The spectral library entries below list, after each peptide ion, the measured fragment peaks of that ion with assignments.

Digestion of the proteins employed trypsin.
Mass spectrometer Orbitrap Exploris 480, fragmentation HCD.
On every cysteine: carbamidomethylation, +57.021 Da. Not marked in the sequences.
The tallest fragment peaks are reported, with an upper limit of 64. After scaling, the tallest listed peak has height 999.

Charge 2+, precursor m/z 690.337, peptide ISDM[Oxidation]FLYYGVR
120.081	397	immonium F
127.087	46	?
129.102	250	?
130.086	80	?
136.076	509	immonium Y
141.102	100	?
143.119	47	?
147.113	117	?
157.134	108	?
169.097	184	?
173.129	53	a2
175.119	239	y1
183.149	95	?
185.129	48	?
187.144	108	?
197.129	124	?
199.180	172	?
201.123	80	b2
211.145	119	?
215.139	203	?
227.175	117	?
228.989	75	?
233.164	66	?
243.134	60	?
255.146	48	?
263.071	46	?
272.172	999	?
281.160	47	?
282.181	196	?
290.114	55	?
299.139	49	?
324.228	147	?
327.204	54	?
331.211	63	y3
338.183	133	?
367.271	91	?
391.201	186	?
395.266	176	?
437.312	81	?
480.355	55	?
494.272	92	y4
495.243	397	?
508.352	97	?
621.433	52	?
657.336	227	y5
687.305	135	?
740.353	56	?
758.344	203	?
770.423	177	y6
810.404	92	?
841.380	60	?
850.390	48	?
871.429	232	?
894.457	45	?
909.469	55	?
917.489	173	y7
918.462	75	?
984.509	166	?
989.485	65	?
1097.589	91	?
1101.595	48	?
1115.542	60	?
1202.592	62	y10-64
1266.598	54	?
ID confidence: firm, 99%

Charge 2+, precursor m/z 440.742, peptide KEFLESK
120.081	223	immonium F
129.102	999	y1-18
130.086	196	y1-17
136.076	20	?
143.118	24	?
147.113	237	y1
171.113	27	?
175.119	27	?
191.118	86	?
195.112	40	?
197.164	18	?
198.123	22	?
199.107	28	?
213.123	117	?
216.134	121	y2-18
217.116	22	y2-17
219.113	19	?
222.123	18	?
233.165	89	FL-28 internal
234.145	554	y2
240.134	123	b2-18
241.117	96	b2-17
243.133	61	LE internal
249.123	67	EF-28 internal
258.144	57	b2
259.109	23	EF-18 internal
261.160	99	FL internal
277.118	149	EF internal
303.215	17	?
327.164	25	?
330.167	22	LES internal
345.177	186	y3-18
363.187	130	y3
369.178	17	?
372.192	45	EFL-18 internal
387.200	26	b3-18
388.186	68	b3-17
390.202	111	EFL internal
404.724	18	?
405.214	44	b3
423.226	25	?
432.228	150	p-17^2+
473.277	23	?
476.272	128	y4
477.219	17	?
490.304	30	a4
501.273	23	b4-17
516.242	20	?
518.298	33	b4
519.237	28	?
531.328	21	?
532.323	23	?
533.270	19	?
605.330	25	y5-18
619.346	23	a5
623.339	303	y5
630.315	34	b5-17
647.340	44	b5
660.368	32	?
661.370	85	?
716.363	24	b6-18
734.372	113	b6
752.382	388	y6
762.365	28	?
ID confidence: firm, 99%